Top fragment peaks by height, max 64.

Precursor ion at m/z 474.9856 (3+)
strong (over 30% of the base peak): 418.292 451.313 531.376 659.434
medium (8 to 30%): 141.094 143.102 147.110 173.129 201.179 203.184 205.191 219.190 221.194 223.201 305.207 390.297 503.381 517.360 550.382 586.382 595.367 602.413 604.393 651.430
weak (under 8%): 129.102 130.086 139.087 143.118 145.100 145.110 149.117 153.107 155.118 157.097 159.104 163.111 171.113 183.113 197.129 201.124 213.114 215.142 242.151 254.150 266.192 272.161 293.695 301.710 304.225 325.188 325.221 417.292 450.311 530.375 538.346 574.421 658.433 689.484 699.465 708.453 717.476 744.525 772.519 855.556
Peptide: [+304.2054]-LLAGLTVK[+304.2054] [almost certain]
Mods: an iTRAQ 8-plex tag on the N-terminus and an iTRAQ 8-plex tag on K8 | Molecular formula: C52[13C]14H119N15[15N]2O16 | Calculated mass: 1421.9431 Da | Explained intensity: 53% | Cleavages seen: 7 of 7 | Order taken from the database: none
Peak annotations: internal GL-CO at 143.12, internal GL at 171.11, internal GLT-H2O at 254.15, internal GLT at 272.16, a1+ at 390.30, b1+ at 418.29, y1+ at 451.31, a2+ at 503.38, b2+ at 531.38, y2+ at 550.38, a3+ at 574.42, b3+ at 602.41, y3+ at 651.43, b4+ at 659.43, a5+ at 744.53, b5+ at 772.52, b6-H2O+ at 855.56

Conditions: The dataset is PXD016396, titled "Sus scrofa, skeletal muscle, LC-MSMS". Organism(s): Sus scrofa domesticus. Muscle lysed in SDS/urea buffer with PMSF, reduced with TCEP, alkylated with iodoacetamide, trypsin digested, iTRAQ 8-plex labelled, pooled and fractionated; nano-LC-MS/MS on an Orbitrap instrument. Experimental condition: run type: fraction series; strain: Duroc x Landrace x Large White crossbred; material: longissimus dorsi skeletal muscle; multiplexed diets: control (1.31% lysine), lysine deficiency (0.83% lysine), lysine rescue, pooled reference; fraction: 12. Protease: trypsin. Measured on Orbitrap Fusion (HCD).